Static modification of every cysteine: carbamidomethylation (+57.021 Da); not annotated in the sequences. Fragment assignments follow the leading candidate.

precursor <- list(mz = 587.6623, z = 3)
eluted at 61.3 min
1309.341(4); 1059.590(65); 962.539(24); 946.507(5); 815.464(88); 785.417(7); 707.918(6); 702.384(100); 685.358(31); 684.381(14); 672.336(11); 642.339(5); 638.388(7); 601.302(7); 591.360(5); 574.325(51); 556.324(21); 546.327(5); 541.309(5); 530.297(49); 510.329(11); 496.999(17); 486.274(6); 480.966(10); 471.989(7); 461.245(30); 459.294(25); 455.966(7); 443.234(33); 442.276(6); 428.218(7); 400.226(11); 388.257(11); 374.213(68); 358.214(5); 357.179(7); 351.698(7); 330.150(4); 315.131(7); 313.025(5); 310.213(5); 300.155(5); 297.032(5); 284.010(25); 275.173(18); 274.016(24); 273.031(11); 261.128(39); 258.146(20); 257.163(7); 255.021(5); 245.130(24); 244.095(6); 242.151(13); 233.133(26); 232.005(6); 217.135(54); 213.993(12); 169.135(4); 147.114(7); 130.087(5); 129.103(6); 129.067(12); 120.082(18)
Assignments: [(702.38, "b6"), (815.46, "y7"), (374.21, "b3"), (1059.59, "b9"), (217.14, "int. PF-CO"), (574.33, "b5"), (530.30, "y9++"), (261.13, "b2"), (443.23, "b4-H2O"), (685.36, "b6-NH3"), (461.25, "b4"), (233.13, "a2"), (459.29, "y4"), (245.13, "int. PF"), (962.54, "y8"), (556.32, "b5-H2O"), (258.15, "y2-NH3"), (120.08, "F immonium"), (275.17, "y2"), (684.38, "b6-H2O"), (242.15, "int. LQ"), (388.26, "y3"), (672.34, "int. PFLQDA"), (510.33, "b5-CH4SO"), (428.22, "int. LQDA"), (147.11, "y1"), (351.70, "y6++"), (638.39, "b6-CH4SO"), (315.13, "int. QDA"), (601.30, "int. PFLQD"), (257.16, "y2-H2O"), (357.18, "int. LQD"), (129.10, "y1-H2O"), (486.27, "int. LQPF"), (244.10, "int. QD"), (358.21, "int. PFL"), (310.21, "b3-CH4SO"), (946.51, "b8"), (130.09, "y1-NH3"), (300.16, "int. DAI")]
Top candidate: M[Oxidation]LLSLQPFLQDAIQK
P(correct): 99%
Runners-up: none in contention
Modified residues: oxidation on M1; Molecular formula: C80H133N19O23S; Theoretical neutral mass: 1759.9542 Da; Explained intensity: 82%; Species: Homo sapiens; Observed mass: 1759.965 Da; Residues whose order the peaks leave open: M1-L2, Q10-D11

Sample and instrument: Sample: Homo sapiens. Protein digestion was performed with trypsin. How were the ions fragmented? By HCD.